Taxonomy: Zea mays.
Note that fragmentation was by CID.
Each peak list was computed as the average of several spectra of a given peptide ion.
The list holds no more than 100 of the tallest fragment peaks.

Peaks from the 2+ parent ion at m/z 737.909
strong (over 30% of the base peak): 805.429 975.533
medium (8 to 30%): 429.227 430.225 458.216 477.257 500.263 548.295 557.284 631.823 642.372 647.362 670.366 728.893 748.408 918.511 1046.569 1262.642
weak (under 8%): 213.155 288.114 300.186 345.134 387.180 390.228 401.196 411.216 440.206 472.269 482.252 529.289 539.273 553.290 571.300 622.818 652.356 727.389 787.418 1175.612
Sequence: LVSEAGIGTVASGVSK, 99%
PTMs: none
Intensity explained: 91%
Cleavages seen: 11 of 15
Taxon: Zea mays
Stretches of unproven order: L1-V2, G13-K16
Marked peaks: y4 = 390.228; y5 = 477.257; y6 = 548.295; y7 = 647.362; y8 = 748.408; y9 = 805.429; y10 = 918.511; y11 = 975.533; y12 = 1046.569; y13 = 1175.612; y14 = 1262.642; y14^2 = 631.823; b2 = 213.155; b3 = 300.186; b4 = 429.227; b5 = 500.263; b6 = 557.284; b7 = 670.366; b8 = 727.389; y9-H2O = 787.418; y14-H2O^2 = 622.818; b4-H2O = 411.216; b5-H2O = 482.252; b6-H2O = 539.273; b7-H2O = 652.356; a5 = 472.269; a6 = 529.289; a7 = 642.372; p-H2O^2 = 728.893; SEA internal = 288.114; SEAG internal = 345.134; VSEA internal = 387.180